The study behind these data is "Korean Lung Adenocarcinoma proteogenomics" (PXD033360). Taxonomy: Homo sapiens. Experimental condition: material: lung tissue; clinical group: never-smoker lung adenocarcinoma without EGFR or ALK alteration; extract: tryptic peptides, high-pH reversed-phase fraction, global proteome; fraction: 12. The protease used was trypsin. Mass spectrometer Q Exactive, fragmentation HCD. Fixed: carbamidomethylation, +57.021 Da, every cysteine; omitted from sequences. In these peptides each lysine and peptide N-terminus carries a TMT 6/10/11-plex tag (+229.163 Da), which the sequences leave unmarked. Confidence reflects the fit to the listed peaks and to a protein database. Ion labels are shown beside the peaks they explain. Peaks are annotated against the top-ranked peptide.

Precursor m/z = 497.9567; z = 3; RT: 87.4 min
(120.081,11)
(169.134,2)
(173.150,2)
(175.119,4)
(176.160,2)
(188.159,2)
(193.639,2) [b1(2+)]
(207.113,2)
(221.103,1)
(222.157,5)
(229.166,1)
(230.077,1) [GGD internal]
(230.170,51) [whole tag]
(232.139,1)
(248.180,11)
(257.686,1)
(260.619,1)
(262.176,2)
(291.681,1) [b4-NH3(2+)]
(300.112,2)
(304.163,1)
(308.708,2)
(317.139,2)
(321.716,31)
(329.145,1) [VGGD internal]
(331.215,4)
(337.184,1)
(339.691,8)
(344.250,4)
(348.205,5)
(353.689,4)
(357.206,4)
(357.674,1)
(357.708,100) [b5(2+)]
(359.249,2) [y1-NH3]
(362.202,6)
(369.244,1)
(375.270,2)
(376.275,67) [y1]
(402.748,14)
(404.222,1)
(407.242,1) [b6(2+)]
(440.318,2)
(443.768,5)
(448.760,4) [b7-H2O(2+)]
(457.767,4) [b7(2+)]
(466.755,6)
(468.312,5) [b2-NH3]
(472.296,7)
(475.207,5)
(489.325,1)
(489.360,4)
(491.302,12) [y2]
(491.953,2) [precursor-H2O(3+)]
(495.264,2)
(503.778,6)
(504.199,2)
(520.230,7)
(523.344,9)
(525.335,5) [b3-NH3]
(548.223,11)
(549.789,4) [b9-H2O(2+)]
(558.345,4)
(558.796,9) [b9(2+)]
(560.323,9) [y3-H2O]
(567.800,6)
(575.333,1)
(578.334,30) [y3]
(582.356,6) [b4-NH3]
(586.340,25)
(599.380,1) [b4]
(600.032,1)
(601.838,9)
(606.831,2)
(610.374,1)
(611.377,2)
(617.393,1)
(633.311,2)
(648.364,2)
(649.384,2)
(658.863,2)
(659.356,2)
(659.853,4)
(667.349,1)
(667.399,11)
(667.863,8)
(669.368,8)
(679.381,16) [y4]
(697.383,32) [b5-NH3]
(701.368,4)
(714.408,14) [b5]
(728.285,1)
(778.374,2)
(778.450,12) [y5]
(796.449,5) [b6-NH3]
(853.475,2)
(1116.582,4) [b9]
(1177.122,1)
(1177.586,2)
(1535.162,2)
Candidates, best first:
#1 RVGGDVTSDK	firm
Mods: only the fixed ones
Elemental formula: C57[13C]8H112N16[15N]2O21
Calculated mass: 1490.8459 Da
Bonds covered: 7 of 9
Species: Homo sapiens
Neutral mass: 1490.848 Da
Order taken from the database: V2-G4